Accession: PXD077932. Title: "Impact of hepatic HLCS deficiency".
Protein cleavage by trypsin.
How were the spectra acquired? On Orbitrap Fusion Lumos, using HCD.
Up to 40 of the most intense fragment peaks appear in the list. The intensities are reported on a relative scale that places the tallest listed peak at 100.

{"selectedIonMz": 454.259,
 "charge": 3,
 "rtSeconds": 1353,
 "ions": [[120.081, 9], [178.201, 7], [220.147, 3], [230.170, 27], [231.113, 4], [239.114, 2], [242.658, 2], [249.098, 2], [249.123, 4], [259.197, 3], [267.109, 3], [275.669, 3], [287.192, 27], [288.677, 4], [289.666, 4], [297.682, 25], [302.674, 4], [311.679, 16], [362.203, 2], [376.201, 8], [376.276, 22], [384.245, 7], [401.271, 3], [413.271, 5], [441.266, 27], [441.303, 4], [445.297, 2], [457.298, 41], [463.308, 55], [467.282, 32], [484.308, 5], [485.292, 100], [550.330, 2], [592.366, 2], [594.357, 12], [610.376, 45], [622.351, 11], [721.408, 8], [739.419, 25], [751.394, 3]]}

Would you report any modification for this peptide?
Yes, it carries a TMT 6/10/11-plex tag on the N-terminus and a TMT 6/10/11-plex tag on K8.

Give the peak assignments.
{"y1": 376.276, "y2": 463.308, "y3": 610.376, "y4": 739.419, "b1": 287.192, "b2": 384.245, "b3": 485.292, "b4": 622.351, "b4++": 311.679, "b5": 751.394, "b5++": 376.201, "y2-H2O": 445.297, "y3-H2O": 592.366, "y4-H2O": 721.408, "b3-H2O": 467.282, "b4-H2O++": 302.674, "a1": 259.197, "a3": 457.298, "a4": 594.357, "int(TH)": 239.114, "int(HE-H2O)": 249.098, "int(HE)": 267.109, "imm F": 120.081, "whole tag": 230.170}

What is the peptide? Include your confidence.
[TMT6plex]-GPTHEFSK[TMT6plex], very high

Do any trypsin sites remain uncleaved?
There are none.

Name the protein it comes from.
Murinoglobulin-1 (Mug1, P28665), residues 109 to 116; it is shared, with other genes numbering 1.